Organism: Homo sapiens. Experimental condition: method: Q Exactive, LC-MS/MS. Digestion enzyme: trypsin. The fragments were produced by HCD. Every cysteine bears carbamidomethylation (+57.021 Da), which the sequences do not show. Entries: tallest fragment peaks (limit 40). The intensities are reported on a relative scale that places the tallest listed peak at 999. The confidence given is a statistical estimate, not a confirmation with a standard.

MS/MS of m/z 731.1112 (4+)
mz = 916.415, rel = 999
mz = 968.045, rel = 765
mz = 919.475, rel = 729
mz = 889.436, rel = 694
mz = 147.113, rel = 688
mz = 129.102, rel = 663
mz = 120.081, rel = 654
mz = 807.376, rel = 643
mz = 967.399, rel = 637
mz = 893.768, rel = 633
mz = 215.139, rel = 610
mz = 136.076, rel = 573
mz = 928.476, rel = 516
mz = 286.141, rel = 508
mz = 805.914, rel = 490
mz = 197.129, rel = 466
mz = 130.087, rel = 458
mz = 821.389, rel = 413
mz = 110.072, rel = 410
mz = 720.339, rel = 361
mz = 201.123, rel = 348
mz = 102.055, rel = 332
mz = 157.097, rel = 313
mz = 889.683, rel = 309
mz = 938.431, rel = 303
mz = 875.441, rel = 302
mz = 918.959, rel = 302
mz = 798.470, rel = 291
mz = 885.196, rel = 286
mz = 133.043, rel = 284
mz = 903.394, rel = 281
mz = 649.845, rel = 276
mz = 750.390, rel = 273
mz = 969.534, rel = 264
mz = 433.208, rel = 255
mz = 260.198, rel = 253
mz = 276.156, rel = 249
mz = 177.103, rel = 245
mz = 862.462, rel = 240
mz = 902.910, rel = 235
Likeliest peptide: ELDSLNSDRLRTVQLN(+0.98)VCSSEEVEK
Conf.: 55%
Competing matches: ELDSLNSDRLRTVQ(+0.98)LNVCSSEEVEK (30%); ELDSLN(+0.98)SDRLRTVQLNVCSSEEVEK (5%)
These differ only in where the modification sits.
Protein's organism: Homo sapiens
Fragment assignments (best match):
102.055,a1
129.102,y1-H2O
130.087,y1-NH3
133.043,immonium C(cam)
147.113,y1
215.139,a2
276.156,y2
720.339,y6
750.390,b13++
805.914,b14-NH3++
807.376,y7
862.462,b15-NH3++
893.768,y23+++
919.475,b16-H2O++
928.476,b16++
967.399,y8